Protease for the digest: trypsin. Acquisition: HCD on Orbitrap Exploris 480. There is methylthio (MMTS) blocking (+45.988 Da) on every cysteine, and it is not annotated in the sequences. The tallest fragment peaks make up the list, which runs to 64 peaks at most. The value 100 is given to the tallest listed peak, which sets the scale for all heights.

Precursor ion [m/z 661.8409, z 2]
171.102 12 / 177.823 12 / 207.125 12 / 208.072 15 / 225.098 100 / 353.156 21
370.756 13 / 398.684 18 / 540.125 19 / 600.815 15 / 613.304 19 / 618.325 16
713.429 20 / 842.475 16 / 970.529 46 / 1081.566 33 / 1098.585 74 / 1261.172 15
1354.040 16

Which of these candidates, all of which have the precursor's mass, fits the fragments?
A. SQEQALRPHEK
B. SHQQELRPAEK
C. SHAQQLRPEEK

Candidate B: SHQQELRPAEK. Ion matches (b and y): 1 for A, 7 for B and 3 for C.

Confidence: 0.99
Marked peaks:
b2 225.098
y9 1098.585
y8 970.529
y9-NH3 1081.566
b3 353.156
y6 713.429
y7 842.475
y10++ 618.325